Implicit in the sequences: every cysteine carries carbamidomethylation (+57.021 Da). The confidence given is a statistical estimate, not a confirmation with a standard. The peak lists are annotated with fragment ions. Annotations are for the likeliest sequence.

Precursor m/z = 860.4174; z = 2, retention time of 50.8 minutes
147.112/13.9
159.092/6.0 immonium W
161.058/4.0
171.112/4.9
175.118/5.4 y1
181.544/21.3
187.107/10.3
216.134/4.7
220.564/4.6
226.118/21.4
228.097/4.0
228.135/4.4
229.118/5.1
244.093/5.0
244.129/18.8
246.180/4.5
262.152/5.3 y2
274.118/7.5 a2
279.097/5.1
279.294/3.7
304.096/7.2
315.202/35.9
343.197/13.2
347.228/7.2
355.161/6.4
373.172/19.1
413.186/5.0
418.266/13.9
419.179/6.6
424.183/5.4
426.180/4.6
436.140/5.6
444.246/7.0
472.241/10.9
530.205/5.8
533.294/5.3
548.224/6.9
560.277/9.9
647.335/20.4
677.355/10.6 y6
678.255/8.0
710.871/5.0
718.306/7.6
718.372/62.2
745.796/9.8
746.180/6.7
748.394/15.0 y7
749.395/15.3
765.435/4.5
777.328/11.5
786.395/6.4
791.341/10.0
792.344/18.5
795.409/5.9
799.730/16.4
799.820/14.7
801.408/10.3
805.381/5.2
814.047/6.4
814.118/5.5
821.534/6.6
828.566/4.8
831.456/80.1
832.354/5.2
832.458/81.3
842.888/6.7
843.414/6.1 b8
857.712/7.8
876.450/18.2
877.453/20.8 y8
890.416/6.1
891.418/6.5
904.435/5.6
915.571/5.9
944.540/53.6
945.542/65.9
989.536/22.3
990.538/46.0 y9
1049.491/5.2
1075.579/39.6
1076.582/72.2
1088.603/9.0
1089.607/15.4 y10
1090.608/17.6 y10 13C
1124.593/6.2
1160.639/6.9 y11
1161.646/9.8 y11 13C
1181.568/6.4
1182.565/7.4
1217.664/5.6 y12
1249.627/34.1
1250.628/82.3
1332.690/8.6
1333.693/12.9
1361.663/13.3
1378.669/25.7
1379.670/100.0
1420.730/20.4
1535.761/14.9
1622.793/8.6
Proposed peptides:
1. DWSNGAVLQ(deam)ASSQLSR, 0.80
2. DWSNGAVLQASSQ(deam)LSR, 0.05
The doubt is over which residue is modified.
Protein: Transcriptional repressor p66-alpha (GATAD2A, Q86YP4); Species: Homo sapiens

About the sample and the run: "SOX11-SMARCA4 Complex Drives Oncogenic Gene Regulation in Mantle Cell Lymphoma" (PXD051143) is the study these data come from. The biological source of the sample is Homo sapiens. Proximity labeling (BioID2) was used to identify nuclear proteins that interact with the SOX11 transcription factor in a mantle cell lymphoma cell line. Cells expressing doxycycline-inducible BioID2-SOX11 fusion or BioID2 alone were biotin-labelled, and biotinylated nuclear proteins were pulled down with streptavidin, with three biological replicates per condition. Sample details: strain: JVM2; material: nuclear protein extract; genotype: BioID2-SOX11 fusion; treatment: doxycycline 0.1 ug/mL and biotin 50 uM; time: 24 h; extract: streptavidin pull-down of biotinylated proteins. Protease for the digest: trypsin. Spectra were recorded on Orbitrap Fusion Lumos using HCD fragmentation.